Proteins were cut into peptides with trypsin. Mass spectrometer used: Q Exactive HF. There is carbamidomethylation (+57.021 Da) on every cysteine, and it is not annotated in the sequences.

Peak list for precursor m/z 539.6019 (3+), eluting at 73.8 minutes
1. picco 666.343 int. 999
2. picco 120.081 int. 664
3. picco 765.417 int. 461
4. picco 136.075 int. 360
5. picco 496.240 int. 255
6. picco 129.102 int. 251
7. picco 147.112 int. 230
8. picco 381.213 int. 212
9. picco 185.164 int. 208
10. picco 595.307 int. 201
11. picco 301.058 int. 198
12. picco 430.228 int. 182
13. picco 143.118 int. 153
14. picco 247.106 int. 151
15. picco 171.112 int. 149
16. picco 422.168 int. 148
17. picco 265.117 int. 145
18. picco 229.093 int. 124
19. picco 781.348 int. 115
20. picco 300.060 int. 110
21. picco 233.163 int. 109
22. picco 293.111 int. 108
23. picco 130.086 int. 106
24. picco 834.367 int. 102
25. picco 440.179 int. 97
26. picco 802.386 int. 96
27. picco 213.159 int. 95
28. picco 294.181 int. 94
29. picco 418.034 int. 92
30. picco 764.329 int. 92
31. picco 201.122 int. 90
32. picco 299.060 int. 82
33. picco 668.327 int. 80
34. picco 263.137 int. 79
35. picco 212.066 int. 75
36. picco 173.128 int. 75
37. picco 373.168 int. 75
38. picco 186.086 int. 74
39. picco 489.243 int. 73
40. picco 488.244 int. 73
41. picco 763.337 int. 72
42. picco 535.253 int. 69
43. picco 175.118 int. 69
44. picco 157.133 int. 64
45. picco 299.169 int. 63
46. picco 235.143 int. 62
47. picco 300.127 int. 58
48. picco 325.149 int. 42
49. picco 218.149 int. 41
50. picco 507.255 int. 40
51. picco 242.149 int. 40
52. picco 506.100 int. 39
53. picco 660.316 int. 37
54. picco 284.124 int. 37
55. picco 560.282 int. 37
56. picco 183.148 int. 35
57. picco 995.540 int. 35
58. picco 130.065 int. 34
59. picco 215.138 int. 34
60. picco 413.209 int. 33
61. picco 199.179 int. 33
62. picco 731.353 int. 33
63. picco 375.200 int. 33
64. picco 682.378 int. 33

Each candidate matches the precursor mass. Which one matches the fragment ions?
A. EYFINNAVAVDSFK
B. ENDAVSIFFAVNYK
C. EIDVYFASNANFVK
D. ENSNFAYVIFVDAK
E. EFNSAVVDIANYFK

A
Matched ions (b and y): 10 for A, 1 for B, 1 for C, 2 for D and 2 for E.

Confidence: 99%
Ion assignments: Imm-F 120.081, y1-H2O 129.102, y1-NH3 130.086, Imm-Y 136.075, internal AV-CO 143.118, y1 147.112, internal AV 171.112, internal NA 186.086, internal NN 229.093, internal AVA 242.149, a2 265.117, b2 293.111, y2 294.181, internal NNA 300.127, internal AVDS 373.168, internal FIN 375.200, y3 381.213, b3-H2O 422.168, b3 440.179, internal FINN 489.243, y4 496.240, b4-H2O 535.253, y5 595.307, y6 666.343, b6-H2O 763.337, b6-NH3 764.329, y7 765.417, b6 781.348, b7-H2O 834.367
Another precursor seems to contribute: YVSLLLQAATEPDAK/3 at m/z 540.29, with y2 218.149, b2 263.137, y4 430.228, y6 660.316, y7 731.353, y8 802.386